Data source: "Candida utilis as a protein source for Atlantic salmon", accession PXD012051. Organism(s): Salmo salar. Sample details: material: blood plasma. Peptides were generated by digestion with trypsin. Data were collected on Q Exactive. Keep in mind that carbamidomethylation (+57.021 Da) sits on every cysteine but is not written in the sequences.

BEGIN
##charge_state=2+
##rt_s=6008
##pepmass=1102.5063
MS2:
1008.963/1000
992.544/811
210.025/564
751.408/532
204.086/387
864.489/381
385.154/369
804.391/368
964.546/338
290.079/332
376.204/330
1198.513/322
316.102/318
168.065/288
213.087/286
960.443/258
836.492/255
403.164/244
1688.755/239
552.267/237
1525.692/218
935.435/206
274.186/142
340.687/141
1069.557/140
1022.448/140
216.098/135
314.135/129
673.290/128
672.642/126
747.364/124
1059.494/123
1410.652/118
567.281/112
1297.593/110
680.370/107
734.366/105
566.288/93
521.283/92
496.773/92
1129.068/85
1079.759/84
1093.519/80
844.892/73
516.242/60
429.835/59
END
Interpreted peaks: y2 = 274.186, y4 = 566.288, y9 = 1198.513, y10 = 1297.593, y11 = 1410.652, y12 = 1525.692, y13 = 1688.755, b2 = 290.079, b3 = 403.164, b4 = 516.242, b3-H2O = 385.154
Candidate: ECLLYDLVCKNDDYEVR
Reliability: confident, 99%
Could also be: n/a
PTMs: only the fixed ones | Monoisotopic mass: 2202.9926 Da | Precursor mass error: +2.5 ppm | Cleavages seen: 9 of 16 | Neutral mass: 2202.998 Da | Residues the ladder does not order: E1-C2, C9-D13, Y14-E15, V16-R17